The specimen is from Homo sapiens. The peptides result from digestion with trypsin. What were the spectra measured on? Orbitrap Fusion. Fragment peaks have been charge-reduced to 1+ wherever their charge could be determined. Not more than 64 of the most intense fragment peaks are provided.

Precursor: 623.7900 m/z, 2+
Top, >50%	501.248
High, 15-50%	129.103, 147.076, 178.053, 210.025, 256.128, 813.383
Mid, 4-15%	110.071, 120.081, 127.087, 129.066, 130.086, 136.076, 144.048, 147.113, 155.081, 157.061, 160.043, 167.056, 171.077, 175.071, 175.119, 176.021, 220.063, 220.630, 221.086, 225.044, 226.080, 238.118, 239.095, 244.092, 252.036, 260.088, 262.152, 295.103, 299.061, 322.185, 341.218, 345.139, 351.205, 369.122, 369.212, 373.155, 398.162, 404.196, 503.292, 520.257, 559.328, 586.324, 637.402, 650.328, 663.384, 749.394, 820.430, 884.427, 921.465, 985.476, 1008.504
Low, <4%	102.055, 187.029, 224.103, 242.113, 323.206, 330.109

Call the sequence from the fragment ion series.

The uncharged mass of the precursor at m/z 623.7900 (2+) is 1245.565 Da.

y ions, from the C-terminus, starting at water plus a proton (19.018):
y2 262.152: +243.134 = possibly D + K, or R + S (order not shown)
y4 503.292: +241.140 = possibly L/I + Q (order not shown)
y5 650.328: +147.036 = M(+15.99)
y6 813.383: +163.055 = Y
y7 884.427: +71.044 = A
y8 985.476: +101.049 = T
From the final y ion to the full peptide (MH+): 261.10 = possibly C(+57.02) + T, or F + N, or M(+15.99) + N (order not shown)

Putting the steps together: (261.10 Da)TAYM(ox)(241.140 Da)(243.134 Da). This is not a full sequence.

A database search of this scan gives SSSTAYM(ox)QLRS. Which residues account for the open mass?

SSS weighs 261.096, for the gap of 261.10.
QL weighs 241.143, for the gap of 241.140.
RS weighs 243.133, for the gap of 243.134.
Its calculated mass is 1245.566 Da, and the precursor gives 1245.565.

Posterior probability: 0.99
Peak annotations: 262.152 is y2 | 503.292 is y4 | 650.328 is y5 | 813.383 is y6 | 884.427 is y7 | 985.476 is y8 | 175.071 is b2 | 749.394 is y6-CH4SO | 820.430 is y7-CH4SO | 1008.504 is y9-CH4SO | 157.061 is b2-H2O | 244.092 is b3-H2O | 345.139 is b4-H2O | 147.076 is a2 | 136.076 is Y immonium